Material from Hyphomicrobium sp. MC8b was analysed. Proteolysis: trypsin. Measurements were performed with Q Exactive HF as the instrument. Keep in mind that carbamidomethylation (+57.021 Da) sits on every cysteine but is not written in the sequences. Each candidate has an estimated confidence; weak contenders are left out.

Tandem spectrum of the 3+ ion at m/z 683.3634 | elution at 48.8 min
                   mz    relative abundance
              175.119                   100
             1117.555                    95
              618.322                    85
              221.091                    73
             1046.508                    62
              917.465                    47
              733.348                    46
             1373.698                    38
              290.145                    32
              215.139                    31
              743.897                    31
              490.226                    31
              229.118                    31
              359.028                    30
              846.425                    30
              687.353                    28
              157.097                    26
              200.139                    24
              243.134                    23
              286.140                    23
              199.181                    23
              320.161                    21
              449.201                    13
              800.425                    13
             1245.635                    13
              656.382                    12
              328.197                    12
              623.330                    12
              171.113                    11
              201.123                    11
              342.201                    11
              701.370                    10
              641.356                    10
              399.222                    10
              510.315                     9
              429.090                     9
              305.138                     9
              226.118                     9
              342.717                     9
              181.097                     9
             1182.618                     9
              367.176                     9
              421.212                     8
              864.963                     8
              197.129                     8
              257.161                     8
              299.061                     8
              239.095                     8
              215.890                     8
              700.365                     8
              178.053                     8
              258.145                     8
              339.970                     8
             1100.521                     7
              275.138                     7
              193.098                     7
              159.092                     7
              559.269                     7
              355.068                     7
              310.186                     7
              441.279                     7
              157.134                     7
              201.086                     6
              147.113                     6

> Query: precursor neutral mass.
In daltons, 2047.068, from (m/z − 1.00728) × 3.

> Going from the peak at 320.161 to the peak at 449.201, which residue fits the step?
Observed difference: 129.040. Matching residue: glutamate (E). Residue mass: 129.043.

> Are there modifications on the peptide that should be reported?
No, none to report.

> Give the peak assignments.
175.119 y1
290.145 y2
490.226 y4
618.322 y5
733.348 y6
367.176 y6++
846.425 y7
917.465 y8
1046.508 y9
1117.555 y10
559.269 y10++
1245.635 y11
623.330 y11++
1373.698 y13
687.353 y13++
743.897 y14++
800.425 y15++
864.963 y16++
221.091 b2
320.161 b3
449.201 b4
1100.521 y10-NH3
193.098 a2
157.097 int. GV
171.113 int. IG
200.139 int. AK
201.086 int. AE
201.123 int. VE-CO
215.139 int. EL-CO
229.118 int. VE
243.134 int. EL
257.161 int. GAK
286.140 int. GVE
328.197 int. GAKA
342.201 int. VEL
399.222 int. GVEL

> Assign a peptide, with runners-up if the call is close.
1) YGVELIGAKAEAIDKAEDR: confident

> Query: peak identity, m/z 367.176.
That peak, m/z 367.176, is y6++: the last 6 residues (DKAEDR), charge 2+.

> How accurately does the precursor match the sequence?
Computed m/z 683.3601, giving +4.8 ppm error.

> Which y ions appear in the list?
y1, y2, y4, y5, y6, y7, y8, y9, y10, y11, y13, y14, y15 and y16.